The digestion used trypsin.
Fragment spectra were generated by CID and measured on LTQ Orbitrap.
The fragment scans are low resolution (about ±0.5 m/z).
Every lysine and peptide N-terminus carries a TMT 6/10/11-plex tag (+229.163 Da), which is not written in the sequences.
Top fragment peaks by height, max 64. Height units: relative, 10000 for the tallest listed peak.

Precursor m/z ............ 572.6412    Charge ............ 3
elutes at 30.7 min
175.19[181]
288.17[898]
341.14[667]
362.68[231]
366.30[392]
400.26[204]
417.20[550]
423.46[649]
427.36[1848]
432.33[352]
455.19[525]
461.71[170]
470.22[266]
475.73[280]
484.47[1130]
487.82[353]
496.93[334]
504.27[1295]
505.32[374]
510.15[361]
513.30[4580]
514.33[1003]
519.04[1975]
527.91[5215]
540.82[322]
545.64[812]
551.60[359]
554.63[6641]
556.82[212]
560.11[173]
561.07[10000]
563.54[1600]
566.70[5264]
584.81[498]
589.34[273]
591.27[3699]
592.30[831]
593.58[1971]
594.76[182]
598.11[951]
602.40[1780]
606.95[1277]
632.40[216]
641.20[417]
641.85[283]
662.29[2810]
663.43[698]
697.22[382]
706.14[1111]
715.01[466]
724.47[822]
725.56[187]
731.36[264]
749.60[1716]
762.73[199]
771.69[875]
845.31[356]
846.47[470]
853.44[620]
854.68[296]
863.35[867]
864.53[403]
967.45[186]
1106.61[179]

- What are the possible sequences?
  GLLPNENSASSELR (near certain)

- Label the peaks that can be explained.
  {"288.17": "y2", "366.30": "y7-H2O++", "400.26": "b2", "417.20": "y3", "427.36": "b6++", "432.33": "y8++", "484.47": "b7++", "487.82": "y9-H2O++", "496.93": "y9++", "504.27": "y4", "505.32": "y4 M+1", "513.30": "b3", "514.33": "b3 M+1", "519.04": "b8-H2O++", "527.91": "b8++", "554.63": "b9-H2O++", "563.54": "b9++", "566.70": "precursor-H2O+++", "591.27": "y5", "592.30": "y5 M+1", "602.40": "y11++", "606.95": "b10++", "662.29": "y6", "663.43": "y6 M+1", "715.01": "b12++", "724.47": "b5", "725.56": "b5 M+1", "731.36": "y7-H2O", "771.69": "b13++", "853.44": "b6", "863.35": "y8", "864.53": "y8 M+1", "967.45": "b7"}

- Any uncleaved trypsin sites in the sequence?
  Count: 0.